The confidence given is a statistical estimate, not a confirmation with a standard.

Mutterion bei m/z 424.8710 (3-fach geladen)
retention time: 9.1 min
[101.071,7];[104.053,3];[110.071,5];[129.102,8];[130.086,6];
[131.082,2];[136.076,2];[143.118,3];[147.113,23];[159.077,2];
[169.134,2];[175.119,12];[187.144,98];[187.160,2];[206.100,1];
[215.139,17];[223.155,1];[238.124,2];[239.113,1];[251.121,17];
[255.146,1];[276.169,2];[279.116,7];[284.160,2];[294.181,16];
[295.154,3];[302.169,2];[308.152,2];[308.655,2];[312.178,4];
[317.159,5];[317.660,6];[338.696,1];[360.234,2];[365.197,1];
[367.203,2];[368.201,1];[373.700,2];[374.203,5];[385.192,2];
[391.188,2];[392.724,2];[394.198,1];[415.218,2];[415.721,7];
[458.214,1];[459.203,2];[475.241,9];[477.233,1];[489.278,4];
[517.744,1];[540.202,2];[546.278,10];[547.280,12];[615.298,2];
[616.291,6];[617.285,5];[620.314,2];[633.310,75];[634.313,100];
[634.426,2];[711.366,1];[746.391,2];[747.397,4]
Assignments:
ion	m/z
y1 +R	175.119
y3 +KG	360.234
y4 +E	489.278
y5 +M	620.314
y6^2 +L	367.203
y9^2 +DAD	517.744
y10^3 +H	391.188
b2 +TH	239.113
b5 +DAD	540.202
imm M	104.053
imm H	110.071
Assignment: THDADLMEKGR, probability 0.90
Modifications: none
Formula: C51H85N17O19S
Calculated monoisotopic mass: 1271.5928 Da
Share of listed intensity explained: 7%
Bond coverage: 7 of 10
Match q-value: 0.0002
Protein: Protein translocase subunit SecA (secA, B2UPV6)
Residues whose order the peaks leave open: D3-D5, K9-G10
Likely co-fragmented peptide: TLSAYHR [z=2] - b2 215.139, b3 302.169, y2 312.178, y3 475.241, y4 546.278, y5 633.310, y6 746.391

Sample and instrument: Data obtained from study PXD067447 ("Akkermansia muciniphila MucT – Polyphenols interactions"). Taxonomy: Akkermansia muciniphila ATCC BAA-835. The sample: strain: MucT (ATCC BAA-835); material: cells; medium: basal medium; treatment: vehicle control; time: 12 h. The enzyme used for digestion was trypsin. MS/MS on Orbitrap Exploris 480, fragmentation by HCD.